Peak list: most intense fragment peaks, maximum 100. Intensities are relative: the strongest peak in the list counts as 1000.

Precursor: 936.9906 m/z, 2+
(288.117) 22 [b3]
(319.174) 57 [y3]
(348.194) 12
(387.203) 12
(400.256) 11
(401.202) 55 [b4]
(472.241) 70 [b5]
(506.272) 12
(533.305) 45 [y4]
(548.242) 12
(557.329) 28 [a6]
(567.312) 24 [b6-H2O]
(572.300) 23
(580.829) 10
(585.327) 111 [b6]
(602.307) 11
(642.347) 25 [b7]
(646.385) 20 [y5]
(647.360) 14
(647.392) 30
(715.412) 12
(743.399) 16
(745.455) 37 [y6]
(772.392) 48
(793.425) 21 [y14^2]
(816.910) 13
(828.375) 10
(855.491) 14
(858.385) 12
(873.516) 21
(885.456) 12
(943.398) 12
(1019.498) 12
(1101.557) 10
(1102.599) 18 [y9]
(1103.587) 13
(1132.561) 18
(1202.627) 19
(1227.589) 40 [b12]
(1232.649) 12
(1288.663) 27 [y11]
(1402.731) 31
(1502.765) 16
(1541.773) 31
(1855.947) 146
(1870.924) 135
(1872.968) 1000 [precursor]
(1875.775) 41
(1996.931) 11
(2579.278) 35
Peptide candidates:
#1 SAELALGENNEVLK[hydroxyisobutyryl]SGR [probable, 90%]
Modified residues: hydroxyisobutyrylation on K14 | Elemental formula: C78H133N23O30 | Precursor mass error: +4.2 ppm | Intensity explained: 65% | Bonds covered: 10 of 16 | Measured neutral mass: 1871.967 Da

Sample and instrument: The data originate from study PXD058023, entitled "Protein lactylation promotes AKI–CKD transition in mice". Organism(s): Mus musculus. Experimental condition: material: kidney. The proteins underwent trypsin digestion. The instrument used was timsTOF Pro. These are deconvoluted peaks, so an ion of higher charge, the precursor included, can appear at its 1+ m/z.